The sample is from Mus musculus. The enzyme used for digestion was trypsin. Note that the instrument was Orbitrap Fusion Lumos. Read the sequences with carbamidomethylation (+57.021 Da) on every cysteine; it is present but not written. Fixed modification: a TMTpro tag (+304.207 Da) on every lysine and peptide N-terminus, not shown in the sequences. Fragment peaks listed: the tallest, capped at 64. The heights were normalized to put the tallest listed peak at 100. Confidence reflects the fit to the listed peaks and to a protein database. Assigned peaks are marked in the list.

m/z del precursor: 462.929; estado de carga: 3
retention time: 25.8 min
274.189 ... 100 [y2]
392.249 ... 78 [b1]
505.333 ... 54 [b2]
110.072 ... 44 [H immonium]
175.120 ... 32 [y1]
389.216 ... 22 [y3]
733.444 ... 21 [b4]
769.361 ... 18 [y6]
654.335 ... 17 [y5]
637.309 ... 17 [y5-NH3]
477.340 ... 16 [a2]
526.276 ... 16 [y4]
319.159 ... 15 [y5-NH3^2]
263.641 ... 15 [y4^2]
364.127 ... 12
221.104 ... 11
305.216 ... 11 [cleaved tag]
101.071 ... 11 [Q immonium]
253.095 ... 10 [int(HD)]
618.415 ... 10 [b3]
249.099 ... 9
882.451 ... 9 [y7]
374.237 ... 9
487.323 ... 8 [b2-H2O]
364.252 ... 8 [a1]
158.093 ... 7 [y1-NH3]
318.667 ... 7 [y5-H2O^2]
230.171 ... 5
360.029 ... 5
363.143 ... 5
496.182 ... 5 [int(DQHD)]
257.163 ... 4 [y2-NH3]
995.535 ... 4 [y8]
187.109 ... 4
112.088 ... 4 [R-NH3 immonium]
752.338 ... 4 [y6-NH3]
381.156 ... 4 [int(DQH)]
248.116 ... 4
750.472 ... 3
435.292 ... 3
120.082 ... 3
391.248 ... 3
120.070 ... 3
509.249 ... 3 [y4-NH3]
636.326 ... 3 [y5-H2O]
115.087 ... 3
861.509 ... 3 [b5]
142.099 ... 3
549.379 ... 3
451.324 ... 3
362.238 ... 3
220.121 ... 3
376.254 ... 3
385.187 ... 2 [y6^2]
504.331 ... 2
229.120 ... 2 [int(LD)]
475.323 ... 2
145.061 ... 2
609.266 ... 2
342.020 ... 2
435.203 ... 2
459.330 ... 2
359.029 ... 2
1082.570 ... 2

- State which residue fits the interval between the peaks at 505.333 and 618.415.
  They sit 113.082 apart, and that matches leucine or isoleucine (L/I) (residue mass 113.084).

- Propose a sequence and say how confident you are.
  1) SILDQHDVR: secure, 99%

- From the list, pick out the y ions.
  y1, y2, y3, y4, y5, y6, y7 and y8.

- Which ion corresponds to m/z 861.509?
  m/z 861.509 is identified as b5, representing the first 5 residues (SILDQ), charge 1+.

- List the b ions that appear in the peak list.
  b1, b2, b3, b4 and b5.

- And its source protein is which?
  Prostamide/prostaglandin F synthase (Prxl2b, Q9DB60), residues 59 to 67.